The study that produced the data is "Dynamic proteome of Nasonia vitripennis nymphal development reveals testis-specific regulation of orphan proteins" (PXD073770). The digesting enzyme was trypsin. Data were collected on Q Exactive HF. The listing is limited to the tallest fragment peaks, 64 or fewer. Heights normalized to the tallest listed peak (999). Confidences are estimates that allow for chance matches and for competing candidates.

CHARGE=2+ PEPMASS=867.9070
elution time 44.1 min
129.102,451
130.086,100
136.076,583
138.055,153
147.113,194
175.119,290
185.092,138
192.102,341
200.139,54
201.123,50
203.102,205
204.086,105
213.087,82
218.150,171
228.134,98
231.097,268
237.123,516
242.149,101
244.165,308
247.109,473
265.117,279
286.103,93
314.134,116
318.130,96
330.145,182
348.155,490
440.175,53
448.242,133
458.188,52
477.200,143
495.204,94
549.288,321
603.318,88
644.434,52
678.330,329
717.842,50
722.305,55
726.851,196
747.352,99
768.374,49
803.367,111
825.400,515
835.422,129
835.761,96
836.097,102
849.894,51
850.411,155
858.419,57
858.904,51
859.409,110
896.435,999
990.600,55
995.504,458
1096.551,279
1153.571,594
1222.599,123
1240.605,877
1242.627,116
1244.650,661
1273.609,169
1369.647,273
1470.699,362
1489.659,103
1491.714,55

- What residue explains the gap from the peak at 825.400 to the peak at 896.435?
  With a residue mass of 71.037, alanine (A) matches the gap of 71.035.

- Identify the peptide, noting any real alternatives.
  YTTESGTVAFETTEAK
Certainty: high
Runners-up: none close

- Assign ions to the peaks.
  147.11 (y1), 218.15 (y2), 448.24 (y4), 549.29 (y5), 678.33 (y6), 825.40 (y7), 896.44 (y8), 995.50 (y9), 1096.55 (y10), 1153.57 (y11), 1240.61 (y12), 1369.65 (y13), 1470.70 (y14), 265.12 (b2), 495.20 (b4), 129.10 (y1-H2O), 130.09 (y1-NH3), 200.14 (y2-H2O), 201.12 (y2-NH3), 1222.60 (y12-H2O), 726.85 (y14-H2O++), 247.11 (b2-H2O), 348.16 (b3-H2O), 477.20 (b4-H2O), 722.31 (b7-H2O), 237.12 (a2), 858.90 (prec-H2O++), 185.09 (int(TT-H2O)), 203.10 (int(TT)), 213.09 (int(TE-H2O)), 231.10 (int(TE)), 318.13 (int(TES)), 136.08 (immonium Y)

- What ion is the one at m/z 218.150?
  m/z 218.150, ion y2, the last 2 residues (AK), charge 1+.

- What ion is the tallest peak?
  The peak at m/z 896.435 is y8: the last 8 residues (AFETTEAK), charge 1+.

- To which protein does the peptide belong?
  Titin (A0A7M7QQV0), residues 8769 to 8784; it is shared, with other genes numbering 3.

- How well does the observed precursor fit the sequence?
  That is an error of -0.1 ppm, since the calculated m/z is 867.9071.